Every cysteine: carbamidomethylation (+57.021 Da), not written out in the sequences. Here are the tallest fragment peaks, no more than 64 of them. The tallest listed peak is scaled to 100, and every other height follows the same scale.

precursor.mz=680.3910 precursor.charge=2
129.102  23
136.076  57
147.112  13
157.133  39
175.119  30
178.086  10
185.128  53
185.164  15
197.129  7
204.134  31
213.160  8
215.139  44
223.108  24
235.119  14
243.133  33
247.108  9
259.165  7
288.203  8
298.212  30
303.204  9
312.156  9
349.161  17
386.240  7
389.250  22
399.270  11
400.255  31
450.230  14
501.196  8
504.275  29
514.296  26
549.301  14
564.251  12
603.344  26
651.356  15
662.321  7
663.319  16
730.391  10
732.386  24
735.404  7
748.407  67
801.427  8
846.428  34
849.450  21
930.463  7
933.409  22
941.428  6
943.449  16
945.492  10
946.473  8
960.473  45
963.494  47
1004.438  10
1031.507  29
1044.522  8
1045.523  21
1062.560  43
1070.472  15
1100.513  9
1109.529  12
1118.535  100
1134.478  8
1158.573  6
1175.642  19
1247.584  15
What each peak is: y1 +K 147.112; y2 +G 204.134; y3 +V 303.204; y4 +P 400.255; y5 +N 514.296; y6 +H 651.356; y7 +P 748.407; y8 +T 849.450; y9 +N 963.494; y10 +V 1062.560; y11 +I 1175.642; b2 +AI 185.128; b3 +I 298.212; y1-H2O 129.102; y9-H2O 945.492; y9-NH3 946.473; a2 157.133; internal PHN 349.161
Peptide candidates:
#1 AIIVNTPHNPVGK 0.99
Formula: C61H102N18O17 | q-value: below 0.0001
Another precursor seems to contribute: LESANNEVDTLR (2+), giving y1 175.119; b2 243.133; y2 288.203; y3 389.250; y4 504.275; y5 603.344; y6 732.386; y7 846.428; y8 960.473; y9 1031.507; y10 1118.535; y11 1247.584

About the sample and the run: The sample: organism: Cuerna striata; material: spermatostyles (pooled from several males); extract: SDS-PAGE gel slice, in-gel tryptic digest; fraction: gel slice 4. Proteolysis was carried out with trypsin. Spectra from Orbitrap Fusion Lumos.